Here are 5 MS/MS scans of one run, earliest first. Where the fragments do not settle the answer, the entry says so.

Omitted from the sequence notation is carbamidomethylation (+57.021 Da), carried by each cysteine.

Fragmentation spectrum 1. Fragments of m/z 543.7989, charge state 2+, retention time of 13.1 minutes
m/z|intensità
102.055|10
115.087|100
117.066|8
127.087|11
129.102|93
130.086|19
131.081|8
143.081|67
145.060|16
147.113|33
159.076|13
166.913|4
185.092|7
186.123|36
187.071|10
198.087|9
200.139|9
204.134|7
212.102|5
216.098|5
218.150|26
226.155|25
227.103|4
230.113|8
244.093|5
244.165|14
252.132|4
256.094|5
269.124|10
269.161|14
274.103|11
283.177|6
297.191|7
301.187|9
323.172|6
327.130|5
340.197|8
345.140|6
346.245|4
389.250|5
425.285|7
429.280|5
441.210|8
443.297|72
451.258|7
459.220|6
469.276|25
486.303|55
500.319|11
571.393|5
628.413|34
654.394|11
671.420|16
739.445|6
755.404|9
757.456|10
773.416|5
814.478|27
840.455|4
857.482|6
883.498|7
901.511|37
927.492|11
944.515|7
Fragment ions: 102.06 = imm(E) | 129.10 = y1-H2O | 130.09 = y1-NH3 | 147.11 = y1 | 198.09 = ASG-H2O internal | 200.14 = y2-H2O | 216.10 = ASG internal | 218.15 = y2 | 244.09 = GEG internal | 256.09 = SGE-H2O internal | 274.10 = SGE internal | 283.18 = GKP internal | 297.19 = PKA internal | 345.14 = ASGE internal | 346.25 = y3 | 425.29 = y4-H2O | 443.30 = y4 | 451.26 = y9^2 | 571.39 = y5 | 628.41 = y6 | 739.45 = y7-H2O | 757.46 = y7 | 814.48 = y8 | 883.50 = y9-H2O | 901.51 = y9
Possible identities:
1. (carb)-AASGEGKPKAK [99%]
Protein match: Histone H1.3 (H1-3, P16402)
Order not shown by the fragments: A1-A2

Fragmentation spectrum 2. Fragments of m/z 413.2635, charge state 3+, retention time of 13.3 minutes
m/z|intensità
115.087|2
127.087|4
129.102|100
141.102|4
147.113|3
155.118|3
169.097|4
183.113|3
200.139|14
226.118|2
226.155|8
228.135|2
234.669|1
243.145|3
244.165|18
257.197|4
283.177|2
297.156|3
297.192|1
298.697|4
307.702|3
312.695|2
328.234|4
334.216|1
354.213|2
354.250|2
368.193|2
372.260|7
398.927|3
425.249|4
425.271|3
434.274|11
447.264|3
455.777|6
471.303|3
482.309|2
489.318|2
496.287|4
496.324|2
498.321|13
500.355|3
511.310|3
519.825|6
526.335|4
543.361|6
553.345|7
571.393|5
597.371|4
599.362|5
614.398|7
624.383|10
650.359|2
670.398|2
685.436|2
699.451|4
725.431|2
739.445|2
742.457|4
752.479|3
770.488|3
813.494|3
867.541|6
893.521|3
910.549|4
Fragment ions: 129.10 = y1-H2O | 147.11 = y1 | 183.11 = b2-NH3 | 200.14 = b2 | 226.12 = PAG internal | 226.16 = y2-H2O | 244.17 = y2 | 297.16 = PAGA internal | 297.19 = KPA internal | 307.70 = y5^2 | 312.70 = b7^2 | 328.23 = b3 | 354.21 = KPAG internal | 354.25 = y3-H2O | 368.19 = PAGAA internal | 372.26 = y3 | 425.25 = b9-NH3^2 | 447.26 = y9-NH3^2 | 455.78 = y9^2 | 496.32 = b5 | 511.31 = y10-NH3^2 | 519.83 = y10^2 | 526.34 = y4-NH3 | 543.36 = y4 | 553.35 = b6 | 597.37 = y5-NH3 | 614.40 = y5 | 624.38 = b7 | 685.44 = y6 | 725.43 = y7-NH3 | 742.46 = y7 | 813.49 = y8 | 893.52 = y9-NH3 | 910.55 = y9
Possible identities:
1. AKKPAGAAK(carb)KPK [98%]
Protein match: Histone H1.4 (H1-4, P10412)
Order not shown by the fragments: A1-K2

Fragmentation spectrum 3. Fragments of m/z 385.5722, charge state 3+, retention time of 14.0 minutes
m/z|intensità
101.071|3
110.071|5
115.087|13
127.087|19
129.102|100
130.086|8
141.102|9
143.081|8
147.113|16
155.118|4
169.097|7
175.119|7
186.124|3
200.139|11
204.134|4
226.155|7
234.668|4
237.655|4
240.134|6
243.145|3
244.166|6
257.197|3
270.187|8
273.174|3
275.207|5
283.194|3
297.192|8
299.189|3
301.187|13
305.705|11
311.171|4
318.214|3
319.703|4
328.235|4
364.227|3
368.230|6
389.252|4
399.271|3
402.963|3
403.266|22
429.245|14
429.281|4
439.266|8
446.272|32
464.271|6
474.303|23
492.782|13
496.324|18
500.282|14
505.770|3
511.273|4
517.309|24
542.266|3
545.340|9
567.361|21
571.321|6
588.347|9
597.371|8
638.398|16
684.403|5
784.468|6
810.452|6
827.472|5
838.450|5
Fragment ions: 129.10 = y1-H2O | 130.09 = y1-NH3 | 147.11 = y1 | 200.14 = b2 | 240.13 = PAA internal | 297.19 = KPA internal | 301.19 = y2-NH3 | 311.17 = PAAA internal | 318.21 = y2 | 319.70 = b7^2 | 328.24 = b3 | 368.23 = KPAA internal | 389.25 = y3 | 429.25 = y4-NH3 | 446.27 = y4 | 496.32 = b5 | 500.28 = y5-NH3 | 517.31 = y5 | 567.36 = b6 | 571.32 = y6-NH3 | 588.35 = y6 | 638.40 = b7 | 810.45 = y9-NH3 | 827.47 = y9
Possible identities:
1. AKKPAAAAGAK(carb)K [80%]
2. (carb)-AKKPAAAAGAKK [20%]
Localization is not certain.
Protein match: Histone H1.4 (H1-4, P10412)

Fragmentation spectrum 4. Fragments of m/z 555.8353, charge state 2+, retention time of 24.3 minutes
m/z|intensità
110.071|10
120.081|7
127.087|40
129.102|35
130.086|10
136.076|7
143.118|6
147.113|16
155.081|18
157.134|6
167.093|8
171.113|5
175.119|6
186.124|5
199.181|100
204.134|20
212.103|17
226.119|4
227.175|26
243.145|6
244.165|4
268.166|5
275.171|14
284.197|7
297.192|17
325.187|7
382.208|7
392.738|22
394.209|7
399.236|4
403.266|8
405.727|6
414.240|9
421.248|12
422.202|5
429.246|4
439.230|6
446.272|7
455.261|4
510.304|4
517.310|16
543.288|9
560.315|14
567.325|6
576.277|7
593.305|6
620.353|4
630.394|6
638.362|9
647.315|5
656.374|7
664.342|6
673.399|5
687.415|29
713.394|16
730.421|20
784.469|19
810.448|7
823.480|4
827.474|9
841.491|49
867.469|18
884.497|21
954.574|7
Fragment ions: 129.10 = a1 | 130.09 = y1-NH3 | 147.11 = y1 | 186.12 = y2-H2O | 204.13 = y2 | 212.10 = GPG internal | 268.17 = LGP internal | 275.17 = y3 | 325.19 = LGPG internal | 382.21 = PGLN internal | 392.74 = y8^2 | 403.27 = y4 | 421.25 = y9^2 | 510.30 = PGLNK internal | 517.31 = y5 | 630.39 = y6 | 687.42 = y7 | 784.47 = y8 | 841.49 = y9 | 954.57 = y10
Possible identities:
1. (carb)-ILGPGLNKAGK [98%]
Protein match: Large ribosomal subunit protein uL1 (RPL10A, P62906)
Order not shown by the fragments: none

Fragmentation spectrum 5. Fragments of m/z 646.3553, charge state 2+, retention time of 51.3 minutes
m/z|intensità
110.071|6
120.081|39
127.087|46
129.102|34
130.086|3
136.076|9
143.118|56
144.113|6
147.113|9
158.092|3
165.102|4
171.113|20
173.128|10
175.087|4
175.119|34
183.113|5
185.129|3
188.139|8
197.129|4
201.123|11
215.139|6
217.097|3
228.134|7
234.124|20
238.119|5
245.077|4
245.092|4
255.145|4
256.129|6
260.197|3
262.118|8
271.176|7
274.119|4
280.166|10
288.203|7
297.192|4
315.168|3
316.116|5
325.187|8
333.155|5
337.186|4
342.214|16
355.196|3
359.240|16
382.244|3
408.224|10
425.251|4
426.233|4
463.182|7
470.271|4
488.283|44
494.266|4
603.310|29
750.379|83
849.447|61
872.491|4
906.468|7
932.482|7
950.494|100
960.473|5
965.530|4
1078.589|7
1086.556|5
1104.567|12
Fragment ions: 120.08 = imm(F) | 158.09 = y1-NH3 | 173.13 = TV-CO internal | 175.12 = y1 | 183.11 = TV-H2O internal | 185.13 = AI internal | 201.12 = TV internal | 245.08 = DE internal | 271.18 = y2-NH3 | 288.20 = y2 | 316.12 = DEA internal | 325.19 = b3-NH3 | 342.21 = b3 | 359.24 = y3 | 425.25 = b4-H2O | 426.23 = b4-NH3 | 463.18 = FDEA internal | 470.27 = y4-H2O | 488.28 = y4 | 603.31 = y5 | 750.38 = y6 | 849.45 = y7 | 932.48 = y8-H2O | 950.49 = y8 | 1078.59 = y9
Possible identities:
1. (carb)-GLKTVFDEAIR [98%]
Order not shown by the fragments: G1-L2

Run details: Taxon: Homo sapiens. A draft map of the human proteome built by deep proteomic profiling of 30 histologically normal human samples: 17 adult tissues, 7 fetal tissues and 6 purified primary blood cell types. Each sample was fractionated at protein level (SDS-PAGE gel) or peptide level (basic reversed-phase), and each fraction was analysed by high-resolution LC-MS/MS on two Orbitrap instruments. Protein cleavage by trypsin. The experiment used HCD for fragmentation.